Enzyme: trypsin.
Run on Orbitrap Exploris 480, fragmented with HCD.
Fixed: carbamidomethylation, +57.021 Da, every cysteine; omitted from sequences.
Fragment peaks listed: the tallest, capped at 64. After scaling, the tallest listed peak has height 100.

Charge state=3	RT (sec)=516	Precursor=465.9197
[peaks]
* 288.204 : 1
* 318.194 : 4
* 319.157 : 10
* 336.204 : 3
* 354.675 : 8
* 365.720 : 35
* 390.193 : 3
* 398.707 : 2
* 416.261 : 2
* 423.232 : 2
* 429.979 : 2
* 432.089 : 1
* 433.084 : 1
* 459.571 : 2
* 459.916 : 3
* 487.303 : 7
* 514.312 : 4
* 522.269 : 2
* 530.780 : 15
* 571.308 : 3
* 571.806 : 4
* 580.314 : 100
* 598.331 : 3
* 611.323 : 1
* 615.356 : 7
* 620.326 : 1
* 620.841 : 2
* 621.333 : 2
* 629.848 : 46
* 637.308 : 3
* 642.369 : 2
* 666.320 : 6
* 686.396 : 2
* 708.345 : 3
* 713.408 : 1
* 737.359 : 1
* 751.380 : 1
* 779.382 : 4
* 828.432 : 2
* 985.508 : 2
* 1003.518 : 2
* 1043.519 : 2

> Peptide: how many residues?
The peptide is 12 residues long.

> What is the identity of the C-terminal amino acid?
It is arginine (R).

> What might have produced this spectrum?
1) HVVSQDAQSLRR (prob. 0.99)

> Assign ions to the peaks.
318.194 = b3-H2O+, 336.204 = b3+, 365.720 = y6++, 423.232 = b4+, 459.916 = prec-H2O+++, 514.312 = y4-NH3+, 522.269 = y9-NH3++, 530.780 = y9++, 571.308 = y10-H2O++, 571.806 = y10-NH3++, 580.314 = y10++, 611.323 = b11++, 620.841 = y11-H2O++, 621.333 = y11-NH3++, 629.848 = y11++, 642.369 = y5-NH3+, 666.320 = b6+, 713.408 = y6-NH3+, 737.359 = b7+, 828.432 = y7-NH3+, 1043.519 = y9-NH3+

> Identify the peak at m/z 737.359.
m/z 737.359 is labelled b7+, which refers to the first 7 residues (HVVSQDA), charge 1+.

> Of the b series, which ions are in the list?
b3, b4, b6, b7 and b11.

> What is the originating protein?
DnaK family protein (MXAN_7025, Q1CWT5), residues 246 to 257.